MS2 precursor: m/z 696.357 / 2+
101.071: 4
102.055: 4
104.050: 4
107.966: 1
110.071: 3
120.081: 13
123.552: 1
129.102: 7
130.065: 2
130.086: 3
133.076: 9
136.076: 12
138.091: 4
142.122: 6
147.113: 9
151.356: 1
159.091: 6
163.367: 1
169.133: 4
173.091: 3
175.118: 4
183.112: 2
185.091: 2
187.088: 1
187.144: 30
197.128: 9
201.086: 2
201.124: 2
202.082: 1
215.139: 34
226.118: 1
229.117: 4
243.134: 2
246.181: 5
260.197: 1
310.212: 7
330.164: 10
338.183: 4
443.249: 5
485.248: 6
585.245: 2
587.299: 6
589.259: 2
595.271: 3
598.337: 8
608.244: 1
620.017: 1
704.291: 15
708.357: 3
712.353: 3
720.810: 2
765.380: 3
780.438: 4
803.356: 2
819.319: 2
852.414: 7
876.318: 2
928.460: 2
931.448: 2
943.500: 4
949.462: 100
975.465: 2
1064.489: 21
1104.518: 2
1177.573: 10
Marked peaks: y1-H2O (129.102), y1-NH3 (130.086), y1 (147.113), PS internal (185.091), a2 (187.144), b2-H2O (197.128), ID-CO internal (201.124), b2 (215.139), ID internal (229.117), y2 (246.181), b3-H2O (310.212), TID internal (330.164), b4 (443.249), y5 (595.271), y6 (708.357), y7 (765.380), y8 (852.414), y9-H2O (931.448), y9 (949.462), y10 (1064.489), y11 (1177.573)
Top hit: ITIDPSGLM[Dioxidation]ADVK
Match probability: 0.85
Calculated monoisotopic mass: 1390.7014 Da | Intensity explained: 63% | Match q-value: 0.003 | Observed mass: 1390.699 Da | Order not shown by the fragments: I1-T2, M9-D11

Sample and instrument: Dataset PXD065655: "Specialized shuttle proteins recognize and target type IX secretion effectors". The sample was sourced from Flavobacterium johnsoniae. The study asks which PorP/SprF-like shuttle proteins recognize Type B C-terminal domains (CTDs) of type IX secretion substrates in Flavobacterium johnsoniae. Strains producing sfGFP fused to various CTDs, or periplasmic sfGFP as a control, were cross-linked and anti-GFP pull-downs were analysed by label-free quantitative proteomics, with three biological replicates each injected three times. Recorded for this sample: strain: CJ1827 (streptomycin-resistant derivative of ATCC 17061); material: cell lysate; medium: Casitone Yeast Extract (CYE); extract: anti-GFP co-immunoprecipitation after DSSO cross-linking. The enzyme used for digestion was trypsin. Instrument used: Q Exactive Plus. Fragments with a clear isotope pattern were recalculated as singly charged ions.